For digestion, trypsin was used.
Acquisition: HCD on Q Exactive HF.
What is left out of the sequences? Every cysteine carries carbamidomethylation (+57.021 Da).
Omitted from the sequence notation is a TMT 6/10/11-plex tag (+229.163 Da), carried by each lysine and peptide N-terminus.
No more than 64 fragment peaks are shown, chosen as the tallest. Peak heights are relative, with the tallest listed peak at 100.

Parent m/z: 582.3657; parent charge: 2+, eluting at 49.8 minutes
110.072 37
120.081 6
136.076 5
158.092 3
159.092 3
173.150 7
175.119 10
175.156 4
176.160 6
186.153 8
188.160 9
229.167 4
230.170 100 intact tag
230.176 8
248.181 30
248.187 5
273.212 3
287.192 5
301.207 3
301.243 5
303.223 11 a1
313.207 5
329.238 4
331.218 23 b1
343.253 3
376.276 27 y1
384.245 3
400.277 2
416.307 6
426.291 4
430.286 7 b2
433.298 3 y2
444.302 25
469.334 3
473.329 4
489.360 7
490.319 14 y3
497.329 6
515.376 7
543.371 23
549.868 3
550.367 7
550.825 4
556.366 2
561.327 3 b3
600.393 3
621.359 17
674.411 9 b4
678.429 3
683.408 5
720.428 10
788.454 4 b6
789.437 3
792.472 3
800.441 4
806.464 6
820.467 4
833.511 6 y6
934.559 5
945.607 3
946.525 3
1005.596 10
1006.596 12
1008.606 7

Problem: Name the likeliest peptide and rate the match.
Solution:
1. TVMIGGK, probability 0.99

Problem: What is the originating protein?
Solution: Glycogen phosphorylase, brain form (PYGB, P11216), residues 603 to 609 (not unique: other genes encoding it, 2).

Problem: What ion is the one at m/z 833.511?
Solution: Peak m/z 833.511 -> y6: the last 6 residues (VMIGGK), charge 1+.

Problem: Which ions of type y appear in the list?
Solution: y1, y2, y3 and y6.